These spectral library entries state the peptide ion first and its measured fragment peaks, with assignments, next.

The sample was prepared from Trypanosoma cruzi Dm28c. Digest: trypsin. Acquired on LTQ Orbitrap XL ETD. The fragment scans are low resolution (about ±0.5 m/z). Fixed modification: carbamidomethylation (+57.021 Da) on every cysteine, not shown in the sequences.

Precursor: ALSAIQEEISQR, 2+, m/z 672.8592
254.15 : 0.15 b3-H2O, 272.15 : 0.14 b3, 298.18 : 0.10, 316.21 : 0.18, 325.31 : 0.20 b4-H2O,
343.25 : 0.19 b4, 389.20 : 0.11, 390.23 : 0.82 y3, 391.09 : 0.12 y3+i, 410.33 : 0.10,
411.41 : 0.14, 427.25 : 0.13, 428.30 : 0.15, 432.24 : 0.13, 436.36 : 0.14,
438.57 : 0.16, 456.36 : 0.26 b5, 457.33 : 0.10 b5+i, 476.25 : 0.10, 488.23 : 0.10,
491.28 : 0.10, 495.28 : 0.11, 500.26 : 0.17, 501.25 : 0.17, 502.10 : 0.27,
503.36 : 0.45 y4, 504.32 : 0.18 y4+i, 511.41 : 0.13, 512.15 : 0.14, 514.70 : 0.20,
516.32 : 0.13, 517.34 : 0.11, 518.18 : 0.50, 519.24 : 0.73, 520.22 : 0.13,
521.36 : 0.10, 528.39 : 0.14, 531.80 : 0.14, 536.19 : 0.14, 537.23 : 0.23,
538.44 : 0.13, 544.38 : 0.11, 551.27 : 0.13, 553.15 : 0.12, 554.16 : 0.15,
555.28 : 0.10, 558.32 : 0.10, 563.25 : 0.18, 567.42 : 0.14 b6-NH3, 571.75 : 0.16,
573.35 : 0.16, 574.27 : 0.10, 581.06 : 0.35 y10(2+), 584.30 : 0.11 b6, 585.32 : 0.15,
586.24 : 0.17, 591.29 : 0.16, 592.32 : 0.20, 595.34 : 0.20, 596.32 : 0.14,
602.24 : 0.12, 609.29 : 0.13, 612.35 : 0.12, 618.03 : 0.14, 619.52 : 0.10,
621.53 : 0.17, 622.57 : 0.15, 623.52 : 0.10, 625.31 : 0.12, 626.35 : 0.22,
627.33 : 0.26, 628.43 : 0.21, 629.49 : 0.19, 632.41 : 0.43 y5, 633.48 : 0.14 y5+i,
636.10 : 0.13, 637.28 : 0.30, 639.49 : 1.00, 640.47 : 0.56, 641.38 : 0.25,
643.35 : 0.18, 644.33 : 0.21, 645.44 : 0.23, 714.59 : 0.12, 752.65 : 0.22,
753.65 : 0.14, 761.43 : 0.67 y6, 762.50 : 0.17 y6+i, 781.81 : 0.10, 842.65 : 0.10,
871.53 : 0.13 y7-H2O, 872.52 : 0.22 y7-NH3, 889.52 : 0.91 y7, 890.57 : 0.33 y7+i, 937.48 : 0.15,
955.54 : 0.27 b9, 1002.59 : 0.31 y8, 1003.66 : 0.12 y8+i, 1073.65 : 0.12 y9, 1160.72 : 0.14 y10
P(correct): 99%

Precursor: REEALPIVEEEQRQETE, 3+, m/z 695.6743
313.21 : 0.09, 321.21 : 0.09, 349.18 : 0.09, 369.19 : 0.09, 388.13 : 0.10,
405.33 : 0.13, 409.33 : 0.08, 432.29 : 0.08, 450.19 : 0.09, 454.20 : 0.09,
455.08 : 0.11, 466.37 : 0.16, 467.42 : 0.17, 469.07 : 0.09, 470.34 : 0.14,
484.30 : 0.14, 493.37 : 0.08, 494.23 : 0.13, 498.30 : 0.16, 506.20 : 0.08 y4,
508.21 : 0.09, 509.24 : 0.08, 513.24 : 0.11, 515.32 : 0.09, 516.48 : 0.12,
519.67 : 0.21, 523.25 : 0.11, 526.11 : 0.09, 527.07 : 0.12, 533.46 : 0.10,
540.23 : 0.16, 541.18 : 0.83, 542.16 : 0.65, 543.19 : 0.29, 544.18 : 0.12,
548.15 : 0.10, 550.93 : 0.16, 557.12 : 0.16, 559.18 : 0.19, 560.21 : 0.23,
561.23 : 0.16, 562.23 : 0.16, 567.50 : 0.10, 569.61 : 0.09, 573.01 : 0.09,
575.27 : 0.25, 576.19 : 0.17, 579.90 : 0.14, 583.66 : 0.14, 589.36 : 0.12 y9(2+),
595.20 : 0.10, 596.27 : 0.10, 599.31 : 0.23 b5, 600.28 : 0.09 b5+i, 601.64 : 0.09,
604.27 : 0.12, 607.23 : 0.16, 608.27 : 0.14, 609.41 : 0.32, 613.04 : 0.21,
618.43 : 0.28, 619.34 : 0.15, 620.49 : 0.11, 625.28 : 0.11, 631.46 : 0.18,
632.29 : 0.12, 632.98 : 0.09, 634.22 : 0.09, 636.25 : 0.09, 637.39 : 0.11,
640.72 : 0.16, 641.60 : 0.10, 642.67 : 0.09, 644.89 : 0.15, 646.85 : 0.24,
648.38 : 0.13 b11(2+), 649.21 : 0.14, 650.35 : 0.21, 651.20 : 0.24, 659.23 : 0.13,
660.22 : 0.23, 661.40 : 0.17, 662.30 : 0.08, 663.28 : 0.10, 666.19 : 0.10,
667.28 : 0.21, 668.21 : 0.25, 743.09 : 0.11, 772.42 : 0.08, 790.33 : 0.43 y6,
790.99 : 0.12, 809.54 : 0.18 b7, 819.54 : 0.09, 850.64 : 0.10, 854.73 : 0.56 b14(2+),
908.50 : 0.10 b8, 919.15 : 1.00 b15(2+) or y7, 960.56 : 0.13, 969.42 : 0.21, 970.13 : 0.11
P(correct): 99%

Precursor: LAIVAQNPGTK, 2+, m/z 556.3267
185.06 : 0.10 b2, 213.08 : 0.06, 253.18 : 0.09, 282.15 : 0.06, 288.20 : 0.06 y3-NH3,
298.17 : 0.27 b3, 299.10 : 0.06, 316.14 : 0.06, 318.26 : 0.08, 355.21 : 0.10,
356.32 : 0.07, 358.26 : 0.06 y7(2+), 369.25 : 0.19 a4, 370.31 : 0.08, 374.11 : 0.09,
376.13 : 0.07, 378.48 : 0.07, 384.14 : 0.11, 386.24 : 0.08, 388.13 : 0.08,
392.16 : 0.09, 397.33 : 0.18 b4, 400.20 : 0.08, 401.32 : 0.09, 402.19 : 0.57 y4,
403.22 : 0.14 y4+i, 404.16 : 0.13, 405.27 : 0.08, 408.03 : 0.06, 418.27 : 0.06,
419.15 : 0.06, 420.15 : 0.15, 421.24 : 0.06, 422.24 : 0.08, 423.32 : 0.11,
435.14 : 0.07, 436.05 : 0.10, 437.12 : 0.07, 438.25 : 0.09, 439.27 : 0.07,
440.29 : 0.14, 441.38 : 0.08, 447.52 : 0.07, 452.14 : 0.08, 454.48 : 0.09,
455.32 : 0.10, 456.44 : 0.06, 457.27 : 0.09, 461.68 : 0.08, 464.34 : 0.66 y9(2+),
465.19 : 0.10, 466.31 : 0.11, 467.31 : 0.06, 468.33 : 0.24 b5, 469.23 : 0.15,
470.32 : 0.12, 474.12 : 0.08, 475.09 : 0.05, 478.52 : 0.12, 479.45 : 0.24,
480.38 : 0.18, 481.21 : 0.09, 488.35 : 0.09, 492.27 : 0.07, 494.47 : 0.10,
495.40 : 0.07, 496.28 : 0.08, 497.32 : 0.09, 498.27 : 0.08, 499.29 : 0.14 y5-NH3,
500.37 : 0.07, 506.28 : 0.06, 509.42 : 0.14, 510.21 : 0.14, 511.12 : 0.22,
512.27 : 0.13, 513.40 : 0.06, 516.28 : 0.24 y5, 517.49 : 0.08, 520.18 : 0.16,
521.23 : 0.18, 522.38 : 0.06, 523.34 : 0.06, 524.46 : 0.07, 526.16 : 0.09,
527.35 : 0.10, 528.16 : 0.22, 529.26 : 0.07, 596.39 : 0.10 b6, 644.37 : 0.57 y6,
645.37 : 0.06 y6+i, 693.37 : 0.06 b7-NH3, 710.52 : 0.12 b7, 715.39 : 1.00 y7, 716.36 : 0.17 y7+i,
719.76 : 0.35, 776.65 : 0.07, 814.49 : 0.54 y8, 815.59 : 0.11 y8+i, 927.55 : 0.17 y9
P(correct): 99%